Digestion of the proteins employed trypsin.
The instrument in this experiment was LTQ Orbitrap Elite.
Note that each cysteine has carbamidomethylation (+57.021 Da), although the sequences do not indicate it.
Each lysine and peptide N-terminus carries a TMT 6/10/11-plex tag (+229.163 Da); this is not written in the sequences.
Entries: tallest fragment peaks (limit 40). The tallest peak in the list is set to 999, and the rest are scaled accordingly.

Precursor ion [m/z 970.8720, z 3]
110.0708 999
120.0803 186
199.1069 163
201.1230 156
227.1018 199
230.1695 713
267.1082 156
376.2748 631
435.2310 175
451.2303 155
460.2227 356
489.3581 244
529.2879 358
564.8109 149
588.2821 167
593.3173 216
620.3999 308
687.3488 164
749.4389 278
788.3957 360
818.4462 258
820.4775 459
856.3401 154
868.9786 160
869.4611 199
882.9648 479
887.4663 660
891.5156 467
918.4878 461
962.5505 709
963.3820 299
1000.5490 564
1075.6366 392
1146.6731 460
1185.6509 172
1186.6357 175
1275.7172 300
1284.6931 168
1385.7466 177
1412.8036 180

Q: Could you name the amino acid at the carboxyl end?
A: That is lysine (K).

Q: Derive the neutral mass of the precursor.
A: The expression (m/z − 1.00728) × 3 evaluates to 2909.594 Da.

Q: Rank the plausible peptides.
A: DDQVTVIGAGVTLHEALAAAEMLK
Certainty: 99%
Competing matches: none

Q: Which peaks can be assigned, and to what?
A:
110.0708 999 imm. H
120.0803 186 ?
199.1069 163 ?
201.1230 156 VT internal
227.1018 199 ?
230.1695 713 cleaved tag
267.1082 156 HE internal
376.2748 631 y1
435.2310 175 ?
451.2303 155 LHEA internal
460.2227 356 b2
489.3581 244 y2
529.2879 358 ?
564.8109 149 ?
588.2821 167 b3
593.3173 216 ?
620.3999 308 y3
687.3488 164 b4
749.4389 278 y4
788.3957 360 b5
818.4462 258 b14^2+
820.4775 459 y5
856.3401 154 ?
868.9786 160 ?
869.4611 199 b6-H2O
882.9648 479 b15^2+
887.4663 660 b6
891.5156 467 y6
918.4878 461 b16^2+
962.5505 709 y7
963.3820 299 ?
1000.5490 564 b7
1075.6366 392 y8
1146.6731 460 y9
1185.6509 172 ?
1186.6357 175 ?
1275.7172 300 y10
1284.6931 168 b11
1385.7466 177 b12
1412.8036 180 ?

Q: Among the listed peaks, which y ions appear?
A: y1, y2, y3, y4, y5, y6, y7, y8, y9 and y10.

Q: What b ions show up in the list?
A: b2, b3, b4, b5, b6, b7, b11, b12, b14, b15 and b16.

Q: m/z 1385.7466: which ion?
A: That peak, m/z 1385.7466, is b12: the first 12 residues (DDQVTVIGAGVT), charge 1+.